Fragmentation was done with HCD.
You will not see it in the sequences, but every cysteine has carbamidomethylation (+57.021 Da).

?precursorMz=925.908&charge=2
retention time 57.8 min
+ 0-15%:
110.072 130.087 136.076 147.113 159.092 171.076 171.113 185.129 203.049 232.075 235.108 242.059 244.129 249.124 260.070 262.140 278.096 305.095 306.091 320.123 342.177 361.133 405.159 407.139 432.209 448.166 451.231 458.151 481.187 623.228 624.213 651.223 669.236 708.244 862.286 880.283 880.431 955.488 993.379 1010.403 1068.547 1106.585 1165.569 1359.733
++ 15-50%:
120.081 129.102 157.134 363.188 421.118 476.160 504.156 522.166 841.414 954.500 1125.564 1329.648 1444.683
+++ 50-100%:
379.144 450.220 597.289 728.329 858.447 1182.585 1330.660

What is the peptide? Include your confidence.
[Acetyl]-CGFDFGGNIIMFSTDK
Confidence in the match: 0.99
Close rivals: n/a

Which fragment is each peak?
1182.585 y11; 728.329 y6; 450.220 y4; 597.289 y5; 1330.660 y12 13C; 379.144 a3; 841.414 y7; 1329.648 y12; 522.166 b4; 1125.564 y10; 504.156 b4-H2O; 129.102 y1-H2O; 120.081 imm(F); 1444.683 y13; 363.188 y3; 954.500 y8; 669.236 b5; 262.140 y2; 260.070 b2; 1068.547 y9; 203.049 b1; 651.223 b5-H2O; 147.113 y1; 1010.403 b9; 407.139 b3; 320.123 int(GFD); 232.075 a2; 342.177 int(GGNI); 1165.569 y11-NH3; 130.087 y1-NH3; 432.209 y4-H2O; 708.244 b6-H2O; 993.379 b9-NH3; 242.059 b2-H2O; 244.129 y2-H2O; 235.108 int(FS)

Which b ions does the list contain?
b1, b2, b3, b4, b5 and b9.

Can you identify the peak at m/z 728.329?
What appears at m/z 728.329 is y6, namely the last 6 residues (MFSTDK), charge 1+.

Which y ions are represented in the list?
y1, y2, y3, y4, y5, y6, y7, y8, y9, y10, y11, y12 and y13.